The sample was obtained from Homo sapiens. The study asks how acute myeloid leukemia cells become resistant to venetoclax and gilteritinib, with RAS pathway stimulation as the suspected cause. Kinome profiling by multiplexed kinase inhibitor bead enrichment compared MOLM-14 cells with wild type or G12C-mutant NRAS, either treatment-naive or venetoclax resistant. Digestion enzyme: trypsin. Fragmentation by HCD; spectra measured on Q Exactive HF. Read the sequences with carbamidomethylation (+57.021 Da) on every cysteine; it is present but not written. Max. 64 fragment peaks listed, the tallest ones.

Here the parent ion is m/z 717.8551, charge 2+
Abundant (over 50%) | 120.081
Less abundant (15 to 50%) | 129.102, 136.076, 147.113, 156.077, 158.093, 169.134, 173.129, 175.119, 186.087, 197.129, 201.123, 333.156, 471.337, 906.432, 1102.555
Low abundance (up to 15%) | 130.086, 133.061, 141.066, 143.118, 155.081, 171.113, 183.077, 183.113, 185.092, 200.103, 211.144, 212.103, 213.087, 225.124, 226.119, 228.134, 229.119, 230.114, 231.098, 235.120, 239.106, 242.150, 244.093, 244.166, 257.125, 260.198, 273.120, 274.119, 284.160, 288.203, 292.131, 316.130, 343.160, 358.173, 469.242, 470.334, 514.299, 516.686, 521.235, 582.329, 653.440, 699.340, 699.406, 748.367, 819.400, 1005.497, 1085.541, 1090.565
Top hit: NAFPVSGQLYTTH (0.99)
Modified residues: none | Molecular formula: C65H95N17O20 | Theoretical neutral mass: 1433.6939 Da | Precursor error: +1.2 ppm | Explained intensity: 48% | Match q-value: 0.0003 | From protein: Golgi-specific brefeldin A-resistance guanine nucleotide exchange factor 1 (GBF1, Q92538) | Peptide ends: one end was not made by the enzyme | Stretches of unproven order: N1-A2, G7-L9
Fragment matches:
ion	m/z
imm(F)	120.081
imm(Y)	136.076
y1+	156.077
a2+	158.093
internal PV-CO	169.134
b2+	186.087
internal PV	197.129
internal QL	242.150
y2+	257.125
internal SGQ	273.120
internal PVS	284.160
b3-NH3+	316.130
b3+	333.156
y3+	358.173
internal PVSGQ	469.242
y4+	521.235
y7+	819.400
y8+	906.432
y9+	1005.497
y10+	1102.555